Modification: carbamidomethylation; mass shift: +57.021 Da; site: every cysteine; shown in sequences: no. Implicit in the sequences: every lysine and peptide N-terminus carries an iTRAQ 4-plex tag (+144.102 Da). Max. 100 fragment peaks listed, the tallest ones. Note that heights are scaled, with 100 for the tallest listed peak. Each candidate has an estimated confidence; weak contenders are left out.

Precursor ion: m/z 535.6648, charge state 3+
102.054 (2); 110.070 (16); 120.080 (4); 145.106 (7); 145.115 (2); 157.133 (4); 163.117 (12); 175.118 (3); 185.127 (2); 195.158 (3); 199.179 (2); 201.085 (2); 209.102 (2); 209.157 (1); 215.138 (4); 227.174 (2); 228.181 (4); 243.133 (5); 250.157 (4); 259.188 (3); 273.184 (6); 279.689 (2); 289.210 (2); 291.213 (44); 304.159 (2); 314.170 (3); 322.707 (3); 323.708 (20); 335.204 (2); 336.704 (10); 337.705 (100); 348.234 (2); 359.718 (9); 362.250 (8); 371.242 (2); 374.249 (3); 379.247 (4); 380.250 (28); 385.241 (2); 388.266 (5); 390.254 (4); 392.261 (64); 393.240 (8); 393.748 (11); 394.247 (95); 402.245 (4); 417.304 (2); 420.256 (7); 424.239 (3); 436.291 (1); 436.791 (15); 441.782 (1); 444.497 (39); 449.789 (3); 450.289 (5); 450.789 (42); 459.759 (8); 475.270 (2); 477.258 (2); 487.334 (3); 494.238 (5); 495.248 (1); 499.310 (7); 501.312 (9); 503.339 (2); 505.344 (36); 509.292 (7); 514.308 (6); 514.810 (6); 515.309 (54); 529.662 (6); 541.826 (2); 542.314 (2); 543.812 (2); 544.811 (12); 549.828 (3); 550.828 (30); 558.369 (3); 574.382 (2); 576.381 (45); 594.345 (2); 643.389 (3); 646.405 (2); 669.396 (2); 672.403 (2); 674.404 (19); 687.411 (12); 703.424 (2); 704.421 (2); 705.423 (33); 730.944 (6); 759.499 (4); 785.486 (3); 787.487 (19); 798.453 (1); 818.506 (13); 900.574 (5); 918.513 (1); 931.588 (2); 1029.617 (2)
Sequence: KQELLEALTK (0.90)
Molecular formula: C64[13C]9H129N16[15N]3O20
Explained intensity: 66%
Protein match: X-ray repair cross-complementing protein 6 (XRCC6, P12956)
Peak labels: 337.705 is b3++, 394.247 is b4++, 392.261 is y2+, 515.309 is b6++, 576.381 is y4+, 291.213 is y1+, 450.789 is b5++, 505.344 is y3+, 705.423 is y5+, 550.828 is b7++, 787.487 is b4+, 674.404 is b3+, 818.506 is y6+, 687.411 is y5-H2O+, 273.184 is b2++, 529.662 is p-H2O+++, 900.574 is b5+, 243.133 is int(EL), 157.133 is int(AL-CO), 215.138 is int(LT), 314.170 is int(LEA), 374.249 is y2-H2O+, 487.334 is y3-H2O+, 558.369 is y4-H2O+, 385.241 is b4-H2O++, 646.405 is a3+, 201.085 is int(EA), 417.304 is b1+, 199.179 is int(LL-CO), 227.174 is int(LL), 542.314 is b7-NH3++, 931.588 is y7+, 102.054 is Imm-E, 279.689 is y4-H2O++, 185.127 is int(AL), 1029.617 is b6+, 541.826 is b7-H2O++, 209.157 is b1++, 441.782 is b5-H2O++

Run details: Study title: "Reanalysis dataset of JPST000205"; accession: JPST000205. Taxonomy: Homo sapiens. Sample details: strain: HCT116; material: cells; health: colorectal cancer; itraq mix: metastatic clone (116, 117) vs non-metastatic parent clone (114, 115). The protease here was trypsin. Data acquired on LTQ Orbitrap Velos.